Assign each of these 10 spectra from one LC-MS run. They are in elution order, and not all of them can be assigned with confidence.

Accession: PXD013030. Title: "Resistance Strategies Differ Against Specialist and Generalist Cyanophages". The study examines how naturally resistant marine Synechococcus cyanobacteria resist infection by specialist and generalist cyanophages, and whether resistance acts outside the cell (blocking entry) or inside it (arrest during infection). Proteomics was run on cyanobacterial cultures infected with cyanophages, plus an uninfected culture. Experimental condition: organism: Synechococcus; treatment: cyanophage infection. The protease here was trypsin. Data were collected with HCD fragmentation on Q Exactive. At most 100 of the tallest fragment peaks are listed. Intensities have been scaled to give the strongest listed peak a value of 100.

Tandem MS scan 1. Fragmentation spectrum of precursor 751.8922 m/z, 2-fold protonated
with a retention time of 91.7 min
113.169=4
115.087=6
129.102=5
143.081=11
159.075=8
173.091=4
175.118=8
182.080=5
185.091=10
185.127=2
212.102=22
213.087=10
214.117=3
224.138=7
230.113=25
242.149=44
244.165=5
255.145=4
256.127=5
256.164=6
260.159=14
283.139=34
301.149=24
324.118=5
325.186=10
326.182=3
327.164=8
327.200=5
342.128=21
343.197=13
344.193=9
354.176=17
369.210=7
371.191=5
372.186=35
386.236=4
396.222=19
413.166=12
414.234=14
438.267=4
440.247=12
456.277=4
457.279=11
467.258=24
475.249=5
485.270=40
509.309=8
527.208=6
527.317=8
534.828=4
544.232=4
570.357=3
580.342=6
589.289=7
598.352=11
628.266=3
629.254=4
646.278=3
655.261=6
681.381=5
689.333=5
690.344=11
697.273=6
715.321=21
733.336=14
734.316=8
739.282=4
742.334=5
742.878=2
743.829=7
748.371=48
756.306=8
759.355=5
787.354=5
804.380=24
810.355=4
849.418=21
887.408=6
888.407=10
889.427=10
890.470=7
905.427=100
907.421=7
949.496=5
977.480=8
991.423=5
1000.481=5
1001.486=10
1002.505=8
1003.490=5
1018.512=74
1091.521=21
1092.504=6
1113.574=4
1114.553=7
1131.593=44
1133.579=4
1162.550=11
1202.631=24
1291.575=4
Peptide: AASAALITNTNSQP[Oxidation]K 0.75
Matched peaks:
y(8) 905.43
y(9) 1018.51
y(2)-H2O 242.15
y(10) 1131.59
b(6) 485.27
b(5) 372.19
b(4)-H2O 283.14
b(3) 230.11
b(6)-H2O 467.26
b(4) 301.15
y(7) 804.38
y(11) 1202.63
b(3)-H2O 212.10
b(5)-H2O 354.18
y(2) 260.16
SAAL internal 343.20
b(2) 143.08
y(6) 690.34
b(7) 598.35
y(8)-NH3 888.41
y(9)-NH3 1001.49
a(5) 344.19
AS internal 159.08
y(5) 589.29
a(2) 115.09
b(7)-H2O 580.34
AAL internal 256.16
y(4) 475.25
y(7)-NH3 787.35
y(1)-H2O 129.10
y(3)-NH3 371.19
y(10)-H2O 1113.57
a(7) 570.36
AL internal 185.13
precursor-H2O^2 742.88

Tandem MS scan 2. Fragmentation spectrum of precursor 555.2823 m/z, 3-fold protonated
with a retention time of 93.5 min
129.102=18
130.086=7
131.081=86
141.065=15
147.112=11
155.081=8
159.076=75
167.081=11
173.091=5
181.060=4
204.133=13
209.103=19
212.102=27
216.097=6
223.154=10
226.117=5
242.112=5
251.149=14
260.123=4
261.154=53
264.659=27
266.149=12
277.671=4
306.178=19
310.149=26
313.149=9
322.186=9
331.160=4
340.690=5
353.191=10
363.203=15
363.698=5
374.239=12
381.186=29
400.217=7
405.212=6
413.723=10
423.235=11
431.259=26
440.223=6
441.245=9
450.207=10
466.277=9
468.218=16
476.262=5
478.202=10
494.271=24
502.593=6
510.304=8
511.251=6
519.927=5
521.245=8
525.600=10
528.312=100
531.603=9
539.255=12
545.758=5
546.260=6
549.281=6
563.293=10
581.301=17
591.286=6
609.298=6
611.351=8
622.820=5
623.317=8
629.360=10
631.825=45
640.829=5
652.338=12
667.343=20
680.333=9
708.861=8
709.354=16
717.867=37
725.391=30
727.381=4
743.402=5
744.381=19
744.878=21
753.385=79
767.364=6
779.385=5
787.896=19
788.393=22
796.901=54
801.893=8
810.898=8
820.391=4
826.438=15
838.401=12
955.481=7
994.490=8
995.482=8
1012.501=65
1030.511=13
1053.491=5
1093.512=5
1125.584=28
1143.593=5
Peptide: ASATAHIGET[Dehydrated]NTPGLGGK 0.45; else ASATAHIGETNT[Dehydrated]PGLGGK 0.45
The fragments leave the site open.
Matched peaks for the leading candidate:
y(6) 528.31
y(3)^2 131.08
y(16)^2 753.39
b(2) 159.08
y(11) 1012.50
y(17)^2 796.90
y(3) 261.15
y(13)^2 631.83
y(15)^2 717.87
y(8)-H2O 725.39
ATAH internal 381.19
y(12) 1125.58
b(3)-H2O 212.10
y(6)^2 264.66
y(5) 431.26
TAH internal 310.15
y(17)-NH3^2 788.39
y(16)-NH3^2 744.88
y(14)^2 667.34
y(17)-H2O^2 787.90
y(16)-H2O^2 744.38
AH internal 209.10
y(7)-H2O^2 306.18
y(1)-H2O 129.10
b(8) 709.35
b(2)-H2O 141.07
y(9) 826.44
HI internal 251.15
y(2) 204.13
y(4) 374.24
b(7) 652.34
b(6) 539.26
b(9) 838.40
y(1) 147.11
TAHI internal 423.24
HI-CO internal 223.15
y(9)^2 413.72
y(12)^2 563.29
y(7) 629.36
b(4)-H2O 313.15
y(17)^3 531.60
AHI internal 322.19
y(15)-H2O^2 708.86
y(7)-H2O 611.35
y(13)-NH3^2 623.32
b(6)-H2O 521.25
PG internal 155.08
y(11)-H2O 994.49
y(11)-NH3 995.48
y(10) 955.48
y(1)-NH3 130.09
y(16)^3 502.59
precursor-H2O^3 549.28
y(9)-NH3^2 405.21
NT internal 216.10
AT internal 173.09
y(8) 743.40
y(13)-H2O^2 622.82
SAT-H2O internal 242.11
b(9)-H2O 820.39
b(4) 331.16
SAT internal 260.12

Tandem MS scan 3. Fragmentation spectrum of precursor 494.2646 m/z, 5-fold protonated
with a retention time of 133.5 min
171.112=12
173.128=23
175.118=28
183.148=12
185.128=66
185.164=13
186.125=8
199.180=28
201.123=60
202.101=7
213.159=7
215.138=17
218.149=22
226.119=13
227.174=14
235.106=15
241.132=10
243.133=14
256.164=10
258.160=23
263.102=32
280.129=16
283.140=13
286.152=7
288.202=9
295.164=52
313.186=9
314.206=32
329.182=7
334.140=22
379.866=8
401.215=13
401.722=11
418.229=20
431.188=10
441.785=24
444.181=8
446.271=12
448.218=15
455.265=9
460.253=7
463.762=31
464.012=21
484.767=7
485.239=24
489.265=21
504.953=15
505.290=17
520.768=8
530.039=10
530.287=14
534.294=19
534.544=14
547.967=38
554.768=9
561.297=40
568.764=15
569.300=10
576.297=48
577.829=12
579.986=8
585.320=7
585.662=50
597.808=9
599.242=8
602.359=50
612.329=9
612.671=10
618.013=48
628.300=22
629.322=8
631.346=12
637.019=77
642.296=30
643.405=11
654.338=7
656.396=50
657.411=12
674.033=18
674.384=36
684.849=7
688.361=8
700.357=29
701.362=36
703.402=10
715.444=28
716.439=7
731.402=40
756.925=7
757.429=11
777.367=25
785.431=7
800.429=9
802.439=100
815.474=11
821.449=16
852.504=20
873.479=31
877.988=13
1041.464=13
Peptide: FDAPQGPIEVRPNH[Carbamidomethyl]HISQIVR 0.55; else FDAPQGPIEVRPNHH[Carbamidomethyl]ISQIVR 0.15
The fragments leave the site open.
Matched peaks for the leading candidate:
y(16)^3 637.02
y(5) 602.36
y(14)^3 585.66
y(15)^3 618.01
y(13)^3 547.97
b(2) 263.10
y(1) 175.12
y(6) 715.44
b(3) 334.14
y(7) 852.50
y(12)^3+i 505.29
y(13)^2 821.45
y(12)^3 504.95
a(2) 235.11
y(14)^2 877.99
PQG internal 283.14
y(12)^2+i 757.43
b(4) 431.19
b(6)-NH3 599.24
ISQ internal 329.18
y(12)^2 756.93
b(12)^2 654.34

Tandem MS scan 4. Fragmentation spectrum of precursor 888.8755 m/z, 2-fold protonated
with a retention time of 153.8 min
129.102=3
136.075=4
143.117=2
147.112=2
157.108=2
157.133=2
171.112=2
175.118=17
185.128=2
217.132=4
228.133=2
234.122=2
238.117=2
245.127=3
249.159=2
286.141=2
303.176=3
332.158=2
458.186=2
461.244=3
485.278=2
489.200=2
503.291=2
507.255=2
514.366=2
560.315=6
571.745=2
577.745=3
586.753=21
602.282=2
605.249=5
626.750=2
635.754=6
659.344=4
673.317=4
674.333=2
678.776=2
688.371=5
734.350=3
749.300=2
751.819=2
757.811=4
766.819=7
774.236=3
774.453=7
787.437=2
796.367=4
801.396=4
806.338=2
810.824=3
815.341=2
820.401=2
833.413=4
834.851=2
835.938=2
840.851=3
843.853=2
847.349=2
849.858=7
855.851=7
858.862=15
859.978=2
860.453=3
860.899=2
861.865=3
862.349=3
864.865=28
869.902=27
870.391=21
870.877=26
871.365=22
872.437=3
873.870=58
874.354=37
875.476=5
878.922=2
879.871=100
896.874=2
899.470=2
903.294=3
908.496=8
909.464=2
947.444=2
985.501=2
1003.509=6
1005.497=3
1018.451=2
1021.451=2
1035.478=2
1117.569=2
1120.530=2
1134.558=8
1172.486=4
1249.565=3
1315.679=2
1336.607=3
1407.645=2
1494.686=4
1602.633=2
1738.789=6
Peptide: unidentified

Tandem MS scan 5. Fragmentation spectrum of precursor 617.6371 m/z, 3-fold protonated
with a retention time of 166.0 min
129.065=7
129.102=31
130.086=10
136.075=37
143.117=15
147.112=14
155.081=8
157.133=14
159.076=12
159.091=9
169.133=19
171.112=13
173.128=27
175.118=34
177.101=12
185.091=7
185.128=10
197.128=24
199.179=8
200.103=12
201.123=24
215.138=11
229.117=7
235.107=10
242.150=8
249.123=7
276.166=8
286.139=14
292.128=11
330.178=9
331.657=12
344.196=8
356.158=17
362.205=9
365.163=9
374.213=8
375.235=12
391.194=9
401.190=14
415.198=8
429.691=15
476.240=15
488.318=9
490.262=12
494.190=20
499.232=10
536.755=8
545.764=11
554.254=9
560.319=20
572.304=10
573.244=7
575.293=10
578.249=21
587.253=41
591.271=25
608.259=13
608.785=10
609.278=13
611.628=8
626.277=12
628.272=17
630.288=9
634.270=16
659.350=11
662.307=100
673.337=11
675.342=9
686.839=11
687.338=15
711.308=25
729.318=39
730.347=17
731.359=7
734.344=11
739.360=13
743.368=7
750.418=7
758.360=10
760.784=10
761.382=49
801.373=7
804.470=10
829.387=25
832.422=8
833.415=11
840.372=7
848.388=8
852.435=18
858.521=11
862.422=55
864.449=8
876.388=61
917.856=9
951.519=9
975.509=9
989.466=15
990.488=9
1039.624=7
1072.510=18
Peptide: M[Oxidation]IQQE[Dehydrated]TFLTVADNSGAK 0.65; else M[Oxidation]IQQET[Dehydrated]FLTVADNSGAK 0.10
The fragments leave the site open.
Matched peaks for the leading candidate:
y(7) 662.31
b(7) 876.39
y(9) 862.42
y(8) 761.38
b(6) 729.32
y(1)-H2O 129.10
y(6) 591.27
b(6)-H2O 711.31
y(2)-NH3 201.12
b(2)-CH4SO 197.13
y(16)^2 852.44
b(9)-H2O 1072.51
b(5) 628.27
y(5) 476.24
b(8) 989.47
y(1) 147.11
VAD internal 286.14
y(7)^2 331.66
y(1)-NH3 130.09
b(4)-H2O 499.23
y(4) 362.21
y(10) 975.51
y(4)-H2O 344.20
a(7) 848.39
precursor-H2O^3 611.63
y(8)-H2O 743.37

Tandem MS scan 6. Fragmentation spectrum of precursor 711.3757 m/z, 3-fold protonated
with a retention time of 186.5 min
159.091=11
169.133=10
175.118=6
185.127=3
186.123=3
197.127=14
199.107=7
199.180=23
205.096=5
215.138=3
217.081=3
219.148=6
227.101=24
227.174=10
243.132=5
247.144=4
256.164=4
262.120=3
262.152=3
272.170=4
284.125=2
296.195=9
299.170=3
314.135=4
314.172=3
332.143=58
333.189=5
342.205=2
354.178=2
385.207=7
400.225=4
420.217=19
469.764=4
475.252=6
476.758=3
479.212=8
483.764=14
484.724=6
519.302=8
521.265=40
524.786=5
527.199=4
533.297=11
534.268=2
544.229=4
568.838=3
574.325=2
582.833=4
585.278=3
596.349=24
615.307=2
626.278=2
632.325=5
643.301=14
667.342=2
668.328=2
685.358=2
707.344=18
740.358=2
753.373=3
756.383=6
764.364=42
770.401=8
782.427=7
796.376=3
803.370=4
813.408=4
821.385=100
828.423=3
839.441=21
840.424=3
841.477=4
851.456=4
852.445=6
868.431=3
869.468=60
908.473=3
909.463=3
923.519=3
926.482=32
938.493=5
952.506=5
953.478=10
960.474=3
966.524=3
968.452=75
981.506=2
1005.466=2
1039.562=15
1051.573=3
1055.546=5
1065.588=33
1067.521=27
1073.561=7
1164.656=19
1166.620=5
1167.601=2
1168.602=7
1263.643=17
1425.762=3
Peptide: LIDQDK[Carbamidomethyl]VPVVFGGWTSASR 0.70
Matched peaks:
y(8) 821.39
y(9) 968.45
b(7) 869.47
y(7) 764.36
y(5) 521.27
b(9) 1065.59
y(10) 1067.52
a(2) 199.18
y(4) 420.22
b(10) 1164.66
y(6) 707.34
y(12) 1263.64
b(8)^2 483.76
VP internal 197.13
b(9)^2 533.30
Imm-W 159.09
VP-CO internal 169.13
y(17)^2 953.48
b(2) 227.17
VPV internal 296.20
b(6) 770.40
VF-CO internal 219.15
y(1) 175.12
b(7)-NH3 852.45
b(8)-NH3^2 475.25
y(3) 333.19
FG internal 205.10
y(12)^2 632.33
b(9)-NH3^2 524.79
b(10)^2 582.83
b(7)-H2O 851.46
a(7) 841.48
VF internal 247.14
y(8)-H2O 803.37
b(13) 1425.76
y(2) 262.15
b(6)-NH3 753.37
FGG internal 262.12
b(8) 966.52
y(6)^2 354.18
y(10)^2 534.27

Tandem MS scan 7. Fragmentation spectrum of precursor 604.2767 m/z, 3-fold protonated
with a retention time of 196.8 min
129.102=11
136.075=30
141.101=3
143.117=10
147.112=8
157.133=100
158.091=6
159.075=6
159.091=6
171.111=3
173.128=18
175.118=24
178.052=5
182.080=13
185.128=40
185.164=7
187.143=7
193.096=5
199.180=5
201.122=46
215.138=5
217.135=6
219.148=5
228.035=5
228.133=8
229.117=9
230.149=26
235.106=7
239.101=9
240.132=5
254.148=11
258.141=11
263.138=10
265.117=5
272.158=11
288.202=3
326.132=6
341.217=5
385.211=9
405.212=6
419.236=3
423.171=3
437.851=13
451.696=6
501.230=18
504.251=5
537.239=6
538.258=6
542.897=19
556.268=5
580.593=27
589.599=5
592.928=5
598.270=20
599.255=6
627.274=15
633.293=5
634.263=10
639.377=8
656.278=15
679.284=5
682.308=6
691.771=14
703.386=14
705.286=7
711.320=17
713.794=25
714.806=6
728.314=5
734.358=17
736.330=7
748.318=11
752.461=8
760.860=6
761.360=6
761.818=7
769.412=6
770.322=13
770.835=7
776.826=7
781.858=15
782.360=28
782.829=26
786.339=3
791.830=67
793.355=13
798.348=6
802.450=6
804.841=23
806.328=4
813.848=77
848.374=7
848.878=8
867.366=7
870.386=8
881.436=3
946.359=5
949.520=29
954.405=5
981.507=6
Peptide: ALSIDAGTYVAGFSNMR and a potassium ion in place of a proton (+37.956 Da), position not fixed by the fragments 0.90
Matched peaks:
a(2) 157.13
y(15)^2 813.85
b(2) 185.13
Imm-Y 136.08
y(7) 782.36
y(16)^3 580.59
y(13)^2 713.79
y(1) 175.12
y(15)-H2O^2 804.84
precursor-H2O^3 598.27
y(6) 711.32
y(14)^2 770.32
b(3) 272.16
b(3)-H2O 254.15
y(16)^2 870.39
VAG internal 228.13
y(13)-NH3^2 705.29
y(14)-NH3^2 761.82
y(1)-NH3 158.09
y(8) 881.44

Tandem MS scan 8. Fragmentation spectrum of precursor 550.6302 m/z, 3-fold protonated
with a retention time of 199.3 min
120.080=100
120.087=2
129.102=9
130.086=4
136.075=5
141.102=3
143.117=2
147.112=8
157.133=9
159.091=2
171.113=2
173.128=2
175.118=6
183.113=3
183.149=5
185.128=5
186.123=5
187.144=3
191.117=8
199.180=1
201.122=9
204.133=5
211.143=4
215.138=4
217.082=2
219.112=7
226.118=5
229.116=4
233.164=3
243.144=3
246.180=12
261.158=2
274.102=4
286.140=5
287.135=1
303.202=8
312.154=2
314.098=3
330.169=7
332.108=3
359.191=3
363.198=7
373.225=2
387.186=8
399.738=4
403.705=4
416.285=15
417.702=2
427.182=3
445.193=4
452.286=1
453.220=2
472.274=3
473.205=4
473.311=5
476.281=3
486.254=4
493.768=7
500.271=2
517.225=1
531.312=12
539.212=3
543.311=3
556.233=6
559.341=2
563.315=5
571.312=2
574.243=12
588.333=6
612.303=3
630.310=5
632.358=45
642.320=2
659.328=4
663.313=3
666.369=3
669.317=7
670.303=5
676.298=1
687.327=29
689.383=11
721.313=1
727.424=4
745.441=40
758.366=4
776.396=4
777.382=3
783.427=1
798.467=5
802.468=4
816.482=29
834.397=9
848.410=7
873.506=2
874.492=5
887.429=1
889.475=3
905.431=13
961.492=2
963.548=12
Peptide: GK[Carbamidomethyl]DDTLFALTDGIVK 0.45; else [Carbamidomethyl]-GKDDTLFALTDGIVK 0.20
The fragments leave the site open.
Matched peaks for the leading candidate:
Imm-F 120.08
y(6) 632.36
y(7) 745.44
b(6) 687.33
y(8) 816.48
y(4) 416.29
b(8) 905.43
y(5) 531.31
b(5) 574.24
y(9) 963.55
y(2) 246.18
b(7) 834.40
y(1)-H2O 129.10
AL-CO internal 157.13
y(1) 147.11
FA-CO internal 191.12
LTDG internal 387.19
FA internal 219.11
b(6)-H2O 669.32
b(5)-H2O 556.23
b(2)-NH3 226.12
b(6)-NH3 670.30
y(8)-H2O 798.47
DGI internal 286.14
AL internal 185.13
y(1)-NH3 130.09
TL internal 215.14
TDG internal 274.10
DDTL internal 445.19
a(6) 659.33
y(8)-H2O^2 399.74
DDT internal 332.11
LF-CO internal 233.16
TL-CO internal 187.14
DDT-H2O internal 314.10
b(2) 243.14
GI-CO internal 143.12
LF internal 261.16
DT internal 217.08
GI internal 171.11
b(7)^2 417.70
y(7)^2 373.23
b(8)^2 453.22
K[Carbamidomethyl]DDT internal 517.23
b(8)-H2O 887.43

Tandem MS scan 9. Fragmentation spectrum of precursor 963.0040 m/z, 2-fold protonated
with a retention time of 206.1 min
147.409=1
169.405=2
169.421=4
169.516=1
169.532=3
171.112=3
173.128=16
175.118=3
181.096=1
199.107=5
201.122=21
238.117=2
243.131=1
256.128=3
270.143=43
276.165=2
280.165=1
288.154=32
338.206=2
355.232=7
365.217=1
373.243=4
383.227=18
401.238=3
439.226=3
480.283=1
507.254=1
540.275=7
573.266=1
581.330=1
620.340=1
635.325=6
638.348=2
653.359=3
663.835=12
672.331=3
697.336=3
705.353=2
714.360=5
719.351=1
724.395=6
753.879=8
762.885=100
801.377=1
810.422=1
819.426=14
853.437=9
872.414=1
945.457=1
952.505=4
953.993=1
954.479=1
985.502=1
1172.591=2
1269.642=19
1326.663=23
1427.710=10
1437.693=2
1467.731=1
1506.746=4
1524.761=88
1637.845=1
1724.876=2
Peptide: unknown

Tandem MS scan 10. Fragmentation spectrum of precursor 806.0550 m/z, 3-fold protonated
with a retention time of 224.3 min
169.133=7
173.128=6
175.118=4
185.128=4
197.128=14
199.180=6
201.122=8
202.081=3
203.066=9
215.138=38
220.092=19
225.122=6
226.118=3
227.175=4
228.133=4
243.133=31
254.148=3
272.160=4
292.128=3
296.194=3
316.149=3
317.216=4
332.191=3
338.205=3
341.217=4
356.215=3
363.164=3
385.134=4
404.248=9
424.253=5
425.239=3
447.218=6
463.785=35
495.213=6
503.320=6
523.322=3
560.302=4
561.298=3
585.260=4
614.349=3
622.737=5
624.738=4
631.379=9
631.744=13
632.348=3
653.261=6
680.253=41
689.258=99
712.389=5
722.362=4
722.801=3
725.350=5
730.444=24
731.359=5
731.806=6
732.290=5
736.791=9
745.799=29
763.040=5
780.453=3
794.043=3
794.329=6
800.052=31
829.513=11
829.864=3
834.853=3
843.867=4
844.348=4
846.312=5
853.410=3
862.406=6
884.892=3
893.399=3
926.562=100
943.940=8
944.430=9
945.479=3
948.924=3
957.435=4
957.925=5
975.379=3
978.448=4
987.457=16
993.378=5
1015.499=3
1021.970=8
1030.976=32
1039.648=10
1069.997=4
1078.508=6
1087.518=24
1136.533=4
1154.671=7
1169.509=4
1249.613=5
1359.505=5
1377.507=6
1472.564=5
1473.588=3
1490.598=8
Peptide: ELLSSYDFPGDDIPVVQVSGLK, carrying a calcium ion in place of two protons (+37.947 Da) at an undetermined site 0.90
Matched peaks:
y(9) 926.56
a(2) 215.14
y(9)^2 463.79
y(19)^2 1030.98
b(2) 243.13
precursor-H2O^3 800.05
y(7) 730.44
y(20)^2 1087.52
y(18)^2 987.46
PV internal 197.13
y(8) 829.51
y(10) 1039.65
y(4) 404.25
y(6) 631.38
LS internal 201.12
b(13) 1490.60
y(19)-H2O^2 1021.97
y(17)^2 943.94
PV-CO internal 169.13
y(11) 1154.67
y(20)-H2O^2 1078.51
LL-CO internal 199.18
b(2)-H2O 225.12
b(12) 1377.51
y(16)^2 862.41
LS-CO internal 173.13
y(5) 503.32
y(20)^3 725.35
b(13)-H2O 1472.56
y(21)^3 763.04
b(12)-H2O 1359.51
b(8) 993.38
PVVQ internal 424.25
y(14)^2 712.39
b(7) 846.31
LL internal 227.18
y(18)-H2O^2 978.45
PGDD internal 385.13
y(3) 317.22
VQ internal 228.13
b(3) 356.22
PVVQV internal 523.32
b(3)-H2O 338.21
y(6)-NH3 614.35
b(8)-H2O 975.38
PVV internal 296.19
b(4)-H2O 425.24
y(16)-H2O^2 853.41